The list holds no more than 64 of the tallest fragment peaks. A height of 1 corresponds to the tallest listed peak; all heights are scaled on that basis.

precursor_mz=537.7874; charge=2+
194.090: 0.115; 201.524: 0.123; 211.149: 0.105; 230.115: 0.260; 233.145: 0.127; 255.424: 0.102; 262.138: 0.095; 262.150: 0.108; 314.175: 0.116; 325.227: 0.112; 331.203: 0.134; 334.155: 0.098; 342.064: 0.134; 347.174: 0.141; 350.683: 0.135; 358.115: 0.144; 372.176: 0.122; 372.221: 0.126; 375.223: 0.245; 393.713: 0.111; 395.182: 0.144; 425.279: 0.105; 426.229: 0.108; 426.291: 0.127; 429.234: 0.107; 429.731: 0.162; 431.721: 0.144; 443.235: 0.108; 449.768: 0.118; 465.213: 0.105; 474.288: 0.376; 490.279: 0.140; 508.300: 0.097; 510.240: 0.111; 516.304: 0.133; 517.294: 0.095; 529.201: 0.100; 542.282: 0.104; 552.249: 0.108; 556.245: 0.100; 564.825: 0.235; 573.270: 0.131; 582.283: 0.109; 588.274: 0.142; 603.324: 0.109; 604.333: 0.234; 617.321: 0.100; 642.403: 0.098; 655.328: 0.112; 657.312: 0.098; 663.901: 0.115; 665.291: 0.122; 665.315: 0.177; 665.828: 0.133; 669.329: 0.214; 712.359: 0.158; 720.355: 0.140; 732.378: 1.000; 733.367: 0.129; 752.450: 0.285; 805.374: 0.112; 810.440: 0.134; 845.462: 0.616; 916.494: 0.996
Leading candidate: SAALEEVLDK
Confidence: 0.99
Formula: C46H79N11O18
Calculated monoisotopic mass: 1073.5605 Da
Precursor mass error: -0.2 ppm
Explained intensity: 35%
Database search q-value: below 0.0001
From protein: Exportin-4 (XPO4, Q9C0E2)
Location: 385-394
Species: Homo sapiens
Peak annotations:
230.115	b3
262.138	y2
372.176	int LEE
375.223	y3
474.288	y4
603.324	y5
732.378	y6
845.462	y7
916.494	y8

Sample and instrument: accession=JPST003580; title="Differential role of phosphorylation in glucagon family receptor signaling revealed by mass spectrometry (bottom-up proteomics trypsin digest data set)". Sampled organism(s): Homo sapiens. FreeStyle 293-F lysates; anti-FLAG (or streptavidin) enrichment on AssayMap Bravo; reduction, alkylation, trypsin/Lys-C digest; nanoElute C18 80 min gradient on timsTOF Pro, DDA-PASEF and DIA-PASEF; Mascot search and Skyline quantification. Sample conditions: strain: FreeStyle 293-F; material: cells; treatment: glucagon (1-29); dose: 1 µM; time: 10 min. enzyme=trypsin.